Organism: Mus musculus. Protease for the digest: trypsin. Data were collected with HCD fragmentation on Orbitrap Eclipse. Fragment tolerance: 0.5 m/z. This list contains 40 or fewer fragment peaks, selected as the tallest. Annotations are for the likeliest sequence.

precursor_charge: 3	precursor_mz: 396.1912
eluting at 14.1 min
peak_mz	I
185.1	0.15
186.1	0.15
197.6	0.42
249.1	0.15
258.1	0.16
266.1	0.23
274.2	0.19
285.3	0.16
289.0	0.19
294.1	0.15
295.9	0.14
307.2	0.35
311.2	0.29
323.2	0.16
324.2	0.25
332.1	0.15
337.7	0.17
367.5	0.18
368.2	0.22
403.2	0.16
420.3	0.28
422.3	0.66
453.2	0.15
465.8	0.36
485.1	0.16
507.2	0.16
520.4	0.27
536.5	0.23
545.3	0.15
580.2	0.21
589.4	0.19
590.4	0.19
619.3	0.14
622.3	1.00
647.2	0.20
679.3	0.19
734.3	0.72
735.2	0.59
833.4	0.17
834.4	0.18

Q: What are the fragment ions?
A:
mz,ion
590.4,y4
647.2,y5
324.2,y5++
833.4,y7
465.8,y8++
507.2,b10++
367.5,y6++ or b8++
453.2,y3 or b5
734.3,y6 or b8

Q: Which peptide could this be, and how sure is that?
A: AANPVSGHYDR
Probability correct: 0.99

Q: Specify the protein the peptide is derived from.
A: DNA replication licensing factor MCM6 (Mcm6, P97311), residues 502 to 512.